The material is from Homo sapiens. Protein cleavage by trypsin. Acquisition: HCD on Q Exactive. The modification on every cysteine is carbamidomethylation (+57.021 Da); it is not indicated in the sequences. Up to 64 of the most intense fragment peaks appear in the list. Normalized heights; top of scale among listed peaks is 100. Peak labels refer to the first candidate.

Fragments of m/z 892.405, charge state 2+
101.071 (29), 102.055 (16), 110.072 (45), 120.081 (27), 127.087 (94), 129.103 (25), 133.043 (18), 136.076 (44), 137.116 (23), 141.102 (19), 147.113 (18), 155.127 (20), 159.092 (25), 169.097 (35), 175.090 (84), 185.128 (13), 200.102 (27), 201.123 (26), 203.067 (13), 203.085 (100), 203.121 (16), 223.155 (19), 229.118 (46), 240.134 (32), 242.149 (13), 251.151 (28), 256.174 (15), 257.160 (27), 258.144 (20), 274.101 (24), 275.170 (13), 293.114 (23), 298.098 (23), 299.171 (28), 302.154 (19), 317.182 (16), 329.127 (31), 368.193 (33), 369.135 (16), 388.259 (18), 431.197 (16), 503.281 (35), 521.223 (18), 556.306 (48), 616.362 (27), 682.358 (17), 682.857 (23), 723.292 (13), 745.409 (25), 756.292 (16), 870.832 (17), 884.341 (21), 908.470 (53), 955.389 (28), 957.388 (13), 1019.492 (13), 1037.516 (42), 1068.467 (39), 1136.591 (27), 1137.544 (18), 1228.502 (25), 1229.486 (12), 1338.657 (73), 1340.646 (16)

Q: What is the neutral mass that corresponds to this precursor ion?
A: Using (m/z − 1.00728) × 2, the mass is 1782.795 Da.

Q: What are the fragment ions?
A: {"317.18": "y3", "556.31": "y6", "298.10": "b2", "369.14": "b3", "756.29": "b6", "884.34": "b7", "955.39": "b8", "1068.47": "b9", "1228.50": "b10", "299.17": "y3-H2O", "133.04": "a1", "101.07": "immonium Q", "110.07": "immonium H"}

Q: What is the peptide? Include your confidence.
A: CHACLNQALCPAAQGL - 99%

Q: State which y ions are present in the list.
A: y3 and y6.

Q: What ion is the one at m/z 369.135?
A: m/z 369.135 is due to b3, that is, the first 3 residues (CHA), charge 1+.

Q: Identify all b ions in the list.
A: b2, b3, b6, b7, b8, b9 and b10.

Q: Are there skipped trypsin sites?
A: No site was missed.